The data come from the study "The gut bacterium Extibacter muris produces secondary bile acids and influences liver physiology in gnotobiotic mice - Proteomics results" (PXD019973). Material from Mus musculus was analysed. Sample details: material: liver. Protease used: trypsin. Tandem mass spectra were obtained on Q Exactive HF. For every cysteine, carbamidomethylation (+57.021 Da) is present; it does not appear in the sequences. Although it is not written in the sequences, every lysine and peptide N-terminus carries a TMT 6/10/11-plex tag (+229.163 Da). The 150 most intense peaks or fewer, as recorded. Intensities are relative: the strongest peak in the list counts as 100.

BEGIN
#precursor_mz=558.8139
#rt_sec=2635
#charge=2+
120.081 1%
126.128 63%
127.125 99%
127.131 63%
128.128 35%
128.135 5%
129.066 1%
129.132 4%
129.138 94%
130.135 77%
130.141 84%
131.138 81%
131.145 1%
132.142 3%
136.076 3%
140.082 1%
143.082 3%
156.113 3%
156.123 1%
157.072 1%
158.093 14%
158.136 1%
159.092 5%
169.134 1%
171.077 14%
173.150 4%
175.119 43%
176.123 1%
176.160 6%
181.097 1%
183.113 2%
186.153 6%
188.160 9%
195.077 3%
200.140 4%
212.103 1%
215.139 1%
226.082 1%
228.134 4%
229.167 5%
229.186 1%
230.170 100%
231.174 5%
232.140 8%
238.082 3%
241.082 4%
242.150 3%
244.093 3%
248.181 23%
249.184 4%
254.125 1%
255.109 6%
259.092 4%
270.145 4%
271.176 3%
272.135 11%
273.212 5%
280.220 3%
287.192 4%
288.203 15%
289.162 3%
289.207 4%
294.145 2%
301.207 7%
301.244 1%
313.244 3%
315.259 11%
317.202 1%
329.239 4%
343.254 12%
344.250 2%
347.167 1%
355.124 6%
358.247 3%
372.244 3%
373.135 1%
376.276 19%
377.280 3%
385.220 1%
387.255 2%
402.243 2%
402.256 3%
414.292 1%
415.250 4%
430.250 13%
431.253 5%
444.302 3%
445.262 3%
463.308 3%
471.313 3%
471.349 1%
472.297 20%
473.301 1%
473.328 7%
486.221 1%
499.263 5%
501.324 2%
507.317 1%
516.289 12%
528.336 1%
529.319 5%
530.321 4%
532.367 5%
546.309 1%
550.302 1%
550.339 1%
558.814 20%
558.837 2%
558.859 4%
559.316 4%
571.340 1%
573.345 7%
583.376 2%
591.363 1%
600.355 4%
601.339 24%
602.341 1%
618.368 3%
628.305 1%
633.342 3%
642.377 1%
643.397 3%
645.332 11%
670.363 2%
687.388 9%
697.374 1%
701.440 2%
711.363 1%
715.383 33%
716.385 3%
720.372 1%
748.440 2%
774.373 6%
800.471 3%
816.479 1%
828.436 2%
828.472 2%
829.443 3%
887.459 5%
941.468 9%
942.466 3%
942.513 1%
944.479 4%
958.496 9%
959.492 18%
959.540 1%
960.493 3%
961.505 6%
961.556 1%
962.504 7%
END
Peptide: LEENLNR (prob. 99%)
Chemical formula: C44[13C]4H82N13[15N]O16 | Monoisotopic mass: 1115.6138 Da | Precursor error: -0.5 ppm | Share of listed intensity explained: 71% | Backbone bonds with an ion: 6 of 6 | Observed mass: 1115.613 Da | Order taken from the database: none
Peak assignments: 175.12 [y1], 289.16 [y2], 402.24 [y3], 516.29 [y4], 645.33 [y5], 774.37 [y6], 343.25 [b1], 472.30 [b2], 601.34 [b3], 715.38 [b4], 828.47 [b5], 942.51 [b6], 158.09 [y1-NH3], 272.14 [y2-NH3], 385.22 [y3-NH3], 499.26 [y4-NH3], 628.31 [y5-NH3], 697.37 [b4-H2O], 315.26 [a1], 444.30 [a2], 573.35 [a3], 687.39 [a4], 800.47 [a5], 550.30 [parent-NH3²⁺], 558.81 [parent²⁺], 355.12 [EEN-H2O internal], 373.14 [EEN internal], 486.22 [EENL internal], 230.17 [whole tag], 126.13 [reporter], 127.13 [reporter], 127.13 [reporter], 128.13 [reporter], 128.14 [reporter], 129.13 [reporter], 129.14 [reporter], 130.14 [reporter], 130.14 [reporter], 131.14 [reporter], 131.15 [reporter], 132.14 [reporter M+1], 176.12 [y1 M+1], 231.17 [whole tag M+1], 473.30 [b2 M+1], 559.32 [parent²⁺ M+1], 602.34 [b3 M+1], 716.39 [b4 M+1]